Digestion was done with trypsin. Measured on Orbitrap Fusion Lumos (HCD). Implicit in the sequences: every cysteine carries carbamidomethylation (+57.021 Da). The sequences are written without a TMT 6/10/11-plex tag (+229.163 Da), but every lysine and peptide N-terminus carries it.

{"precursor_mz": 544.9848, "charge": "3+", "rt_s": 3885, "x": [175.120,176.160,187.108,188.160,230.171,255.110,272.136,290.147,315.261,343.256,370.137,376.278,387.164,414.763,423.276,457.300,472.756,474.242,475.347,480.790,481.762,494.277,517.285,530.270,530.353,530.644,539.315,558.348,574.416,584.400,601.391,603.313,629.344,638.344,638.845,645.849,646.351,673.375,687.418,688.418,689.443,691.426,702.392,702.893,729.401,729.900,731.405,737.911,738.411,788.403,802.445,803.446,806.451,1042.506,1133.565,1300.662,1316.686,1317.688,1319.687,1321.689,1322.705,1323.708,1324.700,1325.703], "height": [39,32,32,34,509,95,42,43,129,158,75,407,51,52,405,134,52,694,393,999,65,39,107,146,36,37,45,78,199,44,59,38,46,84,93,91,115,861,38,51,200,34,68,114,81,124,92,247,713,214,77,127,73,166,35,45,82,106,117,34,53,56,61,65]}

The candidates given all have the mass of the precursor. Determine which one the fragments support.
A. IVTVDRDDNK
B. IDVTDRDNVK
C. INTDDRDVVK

Candidate C.

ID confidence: 0.99
Peak labels:
* 480.790 = y6^2+
* 673.375 = b4
* 230.171 = whole tag
* 376.278 = y1
* 423.276 = y5^2+
* 475.347 = y2
* 788.403 = b5
* 689.443 = y4
* 574.416 = y3
* 1042.506 = b7-NH3
* 343.256 = b1
* 530.270 = b7^2+
* 457.300 = b2
* 315.261 = a1
* 646.351 = y9^2+ iso1
* 645.849 = y9^2+
* 558.348 = b3
* 414.763 = y5-NH3^2+
* 472.756 = b6^2+
* 387.164 = int. DDR
* 629.344 = b9^2+
* 539.315 = precursor-NH3^3+
* 272.136 = int. DR
* 530.353 = a3